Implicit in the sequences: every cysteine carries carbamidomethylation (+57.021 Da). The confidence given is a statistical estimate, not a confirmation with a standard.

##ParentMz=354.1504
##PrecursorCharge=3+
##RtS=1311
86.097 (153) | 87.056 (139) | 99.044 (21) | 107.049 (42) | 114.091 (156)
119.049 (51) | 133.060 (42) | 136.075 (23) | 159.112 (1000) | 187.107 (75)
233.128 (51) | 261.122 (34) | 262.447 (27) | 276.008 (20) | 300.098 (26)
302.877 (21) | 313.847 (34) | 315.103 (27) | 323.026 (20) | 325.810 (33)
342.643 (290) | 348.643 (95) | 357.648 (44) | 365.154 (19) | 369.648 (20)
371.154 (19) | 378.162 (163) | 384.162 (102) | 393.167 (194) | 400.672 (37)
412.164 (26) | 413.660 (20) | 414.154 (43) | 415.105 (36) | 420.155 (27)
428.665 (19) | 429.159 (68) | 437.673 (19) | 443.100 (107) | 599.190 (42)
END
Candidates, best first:
* NQNSMYM(+15.99)R picked at isotope +1 | 0.15
* NQNSM(+15.99)YMR picked at isotope +1 | 0.10
Measured neutral mass: 1059.429 Da (M+1 peak)
Ion assignments (first sequence): a1 = 87.06, imm(Y) = 136.08

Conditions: Origin (species): Mus musculus. The sample: genotype: wild type; treatment: IgG control pull-down. The proteins were cleaved with trypsin. MS/MS on Q Exactive, fragmentation by HCD.